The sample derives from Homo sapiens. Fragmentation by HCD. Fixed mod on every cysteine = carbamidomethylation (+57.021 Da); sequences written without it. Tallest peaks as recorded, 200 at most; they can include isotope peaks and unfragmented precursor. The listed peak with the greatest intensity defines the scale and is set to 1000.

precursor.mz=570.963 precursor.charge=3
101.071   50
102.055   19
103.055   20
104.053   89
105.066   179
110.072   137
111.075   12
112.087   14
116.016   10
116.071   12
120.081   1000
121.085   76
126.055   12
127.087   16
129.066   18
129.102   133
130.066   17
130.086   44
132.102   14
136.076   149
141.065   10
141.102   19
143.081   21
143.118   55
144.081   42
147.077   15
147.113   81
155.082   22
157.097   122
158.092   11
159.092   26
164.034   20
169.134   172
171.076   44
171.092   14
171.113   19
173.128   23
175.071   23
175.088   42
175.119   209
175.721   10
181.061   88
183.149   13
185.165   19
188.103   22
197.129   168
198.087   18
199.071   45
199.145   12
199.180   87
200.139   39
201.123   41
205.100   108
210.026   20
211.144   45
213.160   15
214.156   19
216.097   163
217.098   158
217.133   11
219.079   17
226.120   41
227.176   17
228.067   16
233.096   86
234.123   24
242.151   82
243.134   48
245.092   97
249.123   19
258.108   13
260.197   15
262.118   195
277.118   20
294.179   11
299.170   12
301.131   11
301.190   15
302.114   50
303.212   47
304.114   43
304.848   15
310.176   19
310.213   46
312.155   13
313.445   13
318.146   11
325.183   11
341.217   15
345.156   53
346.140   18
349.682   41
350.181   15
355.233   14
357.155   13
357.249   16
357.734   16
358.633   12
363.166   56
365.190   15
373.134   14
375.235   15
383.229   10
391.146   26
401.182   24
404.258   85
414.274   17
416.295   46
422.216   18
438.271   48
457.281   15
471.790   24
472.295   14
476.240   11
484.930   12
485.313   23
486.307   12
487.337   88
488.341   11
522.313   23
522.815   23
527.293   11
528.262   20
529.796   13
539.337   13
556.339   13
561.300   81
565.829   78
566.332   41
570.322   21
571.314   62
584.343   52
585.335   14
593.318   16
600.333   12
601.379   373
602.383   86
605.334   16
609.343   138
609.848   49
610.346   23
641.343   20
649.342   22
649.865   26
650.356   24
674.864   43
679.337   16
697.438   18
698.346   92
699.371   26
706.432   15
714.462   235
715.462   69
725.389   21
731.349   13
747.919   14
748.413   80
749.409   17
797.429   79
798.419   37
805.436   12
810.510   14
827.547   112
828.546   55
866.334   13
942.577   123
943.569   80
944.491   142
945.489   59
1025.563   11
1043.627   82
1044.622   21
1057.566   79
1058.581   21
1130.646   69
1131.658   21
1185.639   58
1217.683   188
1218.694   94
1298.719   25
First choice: FNTMSSTDLLNALKR (90%)
Chemical formula: C73H123N21O24S | Explained intensity: 51% | Backbone bonds with an ion: 13 of 14 | Species: Homo sapiens | Observed mass: 1709.867 Da | Residues whose order the peaks leave open: F1-N2
Peak labels:
mz,ion
175.12,y1
303.21,y2
416.30,y3
487.34,y4
601.38,y5
301.19,y5++
714.46,y6
357.73,y6++
827.55,y7
414.27,y7++
942.58,y8
471.79,y8++
1043.63,y9
522.31,y9++
1130.65,y10
565.83,y10++
1217.68,y11
609.34,y11++
674.86,y12++
725.39,y13++
262.12,b2
363.17,b3
158.09,y1-NH3
200.14,y3-NH3++
584.34,y5-NH3
697.44,y6-NH3
810.51,y7-NH3
600.33,y11-H2O++
245.09,b2-NH3
345.16,b3-H2O
346.14,b3-NH3
866.33,b8-H2O
234.12,a2
147.08,internal SS-CO
175.07,internal SS
199.18,internal LL-CO
205.10,internal TM-CO
219.08,internal MS
227.18,internal LL
233.10,internal TM
299.17,internal LNA
304.11,internal STD
341.22,internal LLN
391.15,internal SSTD
104.05,immonium M
112.09,immonium R-NH3
120.08,immonium F
121.09,immonium F isotope
472.30,y8++ isotope
488.34,y4 isotope
522.82,y9++ isotope
566.33,y10++ isotope
602.38,y5 isotope
609.85,y11++ isotope
610.35,y11++ 2nd isotope
715.46,y6 isotope
828.55,y7 isotope
1044.62,y9 isotope
1131.66,y10 isotope
1218.69,y11 isotope
Another precursor seems to contribute: SQPVLQIFVHGESLR/3 at m/z 570.65, with b2 216.10, y3 375.24, y5 561.30, y7 797.43, y8 944.49, y10 1185.64, y11 1298.72